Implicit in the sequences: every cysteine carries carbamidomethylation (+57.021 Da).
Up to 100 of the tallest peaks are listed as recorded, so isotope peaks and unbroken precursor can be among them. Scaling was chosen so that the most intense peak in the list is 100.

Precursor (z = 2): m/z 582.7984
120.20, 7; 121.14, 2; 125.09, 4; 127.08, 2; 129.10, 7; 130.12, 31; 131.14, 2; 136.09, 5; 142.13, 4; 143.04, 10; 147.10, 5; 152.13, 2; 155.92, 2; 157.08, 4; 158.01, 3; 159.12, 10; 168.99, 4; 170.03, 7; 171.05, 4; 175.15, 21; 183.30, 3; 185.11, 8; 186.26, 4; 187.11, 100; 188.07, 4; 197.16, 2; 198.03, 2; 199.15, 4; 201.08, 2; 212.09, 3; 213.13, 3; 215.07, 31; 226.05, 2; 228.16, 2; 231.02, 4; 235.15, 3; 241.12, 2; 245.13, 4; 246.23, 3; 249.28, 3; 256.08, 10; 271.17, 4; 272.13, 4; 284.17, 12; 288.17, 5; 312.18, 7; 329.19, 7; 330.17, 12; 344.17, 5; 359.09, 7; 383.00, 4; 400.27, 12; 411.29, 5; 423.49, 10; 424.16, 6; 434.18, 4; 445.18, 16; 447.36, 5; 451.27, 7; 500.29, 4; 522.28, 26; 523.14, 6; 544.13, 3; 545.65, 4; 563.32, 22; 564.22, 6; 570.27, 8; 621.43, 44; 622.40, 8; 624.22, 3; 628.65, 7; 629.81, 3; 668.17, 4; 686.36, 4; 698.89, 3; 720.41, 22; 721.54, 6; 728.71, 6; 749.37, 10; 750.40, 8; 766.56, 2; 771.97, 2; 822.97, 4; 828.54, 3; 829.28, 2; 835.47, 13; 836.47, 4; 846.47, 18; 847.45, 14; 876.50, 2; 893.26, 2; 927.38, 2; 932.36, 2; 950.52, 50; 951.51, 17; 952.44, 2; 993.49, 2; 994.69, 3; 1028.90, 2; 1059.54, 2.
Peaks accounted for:
imm(Y) 136.09
y1-H2O 157.08
y1 175.15
a2 187.11
b2-H2O 197.16
b2 215.07
y2-NH3 271.17
y2 288.17
b3-H2O 312.18
b3 330.17
b4 445.18
y3 451.27
y4 522.28
y4 13C 523.14
y5 621.43
y5 13C 622.40
a7 686.36
y6 720.41
y6 13C 721.54
y7 835.47
y7 13C 836.47
y8 950.52
y8 13C 951.51
Call: DVDDVVAYLR (99%)
Mods: none
Calculated mass: 1163.5823 Da
Mass error: -0.0 ppm
Share of listed intensity explained: 50%
Bonds covered: 8 of 9
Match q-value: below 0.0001
Residues whose order the peaks leave open: D1-V2

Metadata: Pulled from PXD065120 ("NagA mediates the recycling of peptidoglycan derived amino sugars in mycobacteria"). Sample source (organism): Mycolicibacterium smegmatis. Recorded for this sample: material: whole cells; medium: Middlebrook 7H9; time: mid-exponential phase (OD600 0.8); genotype: nagA deletion mutant. Digestion enzyme: trypsin. The spectra were recorded on Orbitrap Fusion. MS2 resolution: low (0.5 m/z tolerance).